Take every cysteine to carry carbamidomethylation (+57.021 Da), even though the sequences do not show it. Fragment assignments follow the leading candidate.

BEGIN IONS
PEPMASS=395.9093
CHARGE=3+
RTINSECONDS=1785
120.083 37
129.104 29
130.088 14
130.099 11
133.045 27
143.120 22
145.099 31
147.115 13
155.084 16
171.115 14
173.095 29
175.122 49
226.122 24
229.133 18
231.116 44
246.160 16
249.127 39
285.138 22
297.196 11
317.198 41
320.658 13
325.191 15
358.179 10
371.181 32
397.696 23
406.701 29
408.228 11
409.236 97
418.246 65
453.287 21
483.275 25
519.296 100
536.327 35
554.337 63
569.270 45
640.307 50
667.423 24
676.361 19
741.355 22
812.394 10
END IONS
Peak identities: y1 at 175.12; y2 at 246.16; y3 at 317.20; y4 at 418.25; y5 at 519.30; b5 at 453.29; b6 at 554.34; b7 at 667.42; y2-NH3 at 229.13; b6-H2O at 536.33; internal PGA at 226.12; internal PGAV at 325.19
Call: KPGAVTITTAAR
Assignment confidence: confident, 99%
Formula: C51H92N16O16
Monoisotopic mass: 1184.6877 Da
Precursor mass error: +15.4 ppm
Explained intensity: 39%
Cleavages seen: 7 of 11
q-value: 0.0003
Species: Brochothrix thermosphacta
Looks chimeric with: EFVATACPHR (3+), giving y3 at 409.24; y4 at 569.27; y5 at 640.31; y6 at 741.36; y7 at 812.39

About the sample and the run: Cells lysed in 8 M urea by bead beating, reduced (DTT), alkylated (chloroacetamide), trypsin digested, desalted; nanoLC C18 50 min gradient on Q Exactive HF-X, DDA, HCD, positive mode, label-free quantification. Cleaved with trypsin. How were the spectra acquired? On Q Exactive HF-X, using HCD.